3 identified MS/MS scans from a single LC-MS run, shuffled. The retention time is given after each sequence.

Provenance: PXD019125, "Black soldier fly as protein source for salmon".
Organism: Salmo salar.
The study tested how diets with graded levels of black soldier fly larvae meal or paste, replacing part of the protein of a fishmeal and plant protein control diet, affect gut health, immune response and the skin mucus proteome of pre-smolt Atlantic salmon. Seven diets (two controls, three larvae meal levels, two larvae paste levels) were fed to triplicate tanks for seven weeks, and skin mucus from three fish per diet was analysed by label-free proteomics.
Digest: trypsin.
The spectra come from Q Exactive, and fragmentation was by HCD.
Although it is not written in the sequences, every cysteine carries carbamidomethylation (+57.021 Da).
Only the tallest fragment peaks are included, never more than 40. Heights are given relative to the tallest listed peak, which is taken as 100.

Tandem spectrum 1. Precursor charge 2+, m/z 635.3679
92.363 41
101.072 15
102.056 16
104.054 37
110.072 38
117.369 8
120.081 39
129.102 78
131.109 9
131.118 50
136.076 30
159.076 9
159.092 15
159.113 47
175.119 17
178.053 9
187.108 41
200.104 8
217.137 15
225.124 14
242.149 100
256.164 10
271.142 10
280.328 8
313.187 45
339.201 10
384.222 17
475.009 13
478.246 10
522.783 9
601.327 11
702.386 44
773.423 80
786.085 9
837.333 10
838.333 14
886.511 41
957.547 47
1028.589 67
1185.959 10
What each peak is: {"y1 +R": 175.119, "y6": 702.386, "y7 +A": 773.423, "y8 +I": 886.511, "y9 +A": 957.547, "y10 +A": 1028.589, "b2 +LQ": 242.149, "b3 +A": 313.187, "b4 +A": 384.222, "b2-17": 225.124, "int QA": 200.104, "int AAI": 256.164, "int QAA": 271.142, "immonium Q": 101.072}
Hits:
1. LQAAIATAIQNR (confident)
Retention time: 30.1 min

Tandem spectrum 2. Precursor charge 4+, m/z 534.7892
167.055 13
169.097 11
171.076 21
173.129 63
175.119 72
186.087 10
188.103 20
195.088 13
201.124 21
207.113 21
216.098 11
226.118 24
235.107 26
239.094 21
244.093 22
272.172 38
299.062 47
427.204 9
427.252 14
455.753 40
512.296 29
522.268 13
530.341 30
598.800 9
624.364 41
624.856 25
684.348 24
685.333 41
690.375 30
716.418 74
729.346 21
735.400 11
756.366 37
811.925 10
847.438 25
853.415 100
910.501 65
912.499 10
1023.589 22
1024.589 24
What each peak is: {"y1 +R": 175.119, "y4 +QVK": 530.341, "y5 +W": 716.418, "y7 +GH": 910.501, "y7^2+": 455.753, "y8 +L": 1023.589, "y8^2+": 512.296, "y11^2+ +DQL": 690.375, "y13^2+ +NE": 811.925, "y14^2+ +A": 847.438, "b2 +LS": 201.124, "a2": 173.129, "int AN": 186.087, "int GH": 195.088, "int NE-28": 216.098, "int NE": 244.093, "y8 13C": 1024.589}
Hits:
1. LSNKANEDQLLGHWQVKR (confident)
Retention time: 24.2 min

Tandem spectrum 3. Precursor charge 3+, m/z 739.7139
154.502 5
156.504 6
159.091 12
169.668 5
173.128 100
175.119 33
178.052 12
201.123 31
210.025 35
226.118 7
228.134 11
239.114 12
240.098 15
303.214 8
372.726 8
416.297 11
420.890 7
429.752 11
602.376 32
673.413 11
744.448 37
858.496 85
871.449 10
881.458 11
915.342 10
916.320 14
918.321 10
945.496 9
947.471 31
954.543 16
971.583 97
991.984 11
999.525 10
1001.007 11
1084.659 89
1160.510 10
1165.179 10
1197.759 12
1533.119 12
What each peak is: {"y1 +R": 175.119, "y2 +K": 303.214, "y3 +L": 416.297, "y4 +W": 602.376, "y5 +A": 673.413, "y6 +A": 744.448, "y6^2+": 372.726, "y7 +N": 858.496, "y7^2+": 429.752, "y8 +L": 971.583, "y9 +L": 1084.659, "y10 +I": 1197.759, "b2 +TV": 201.123, "y8-17": 954.543, "a2": 173.128, "int VQ": 228.134, "immonium W": 159.091}
Hits:
1. TVQQCCENILLNAAWLKR (confident)
Retention time: 44.5 min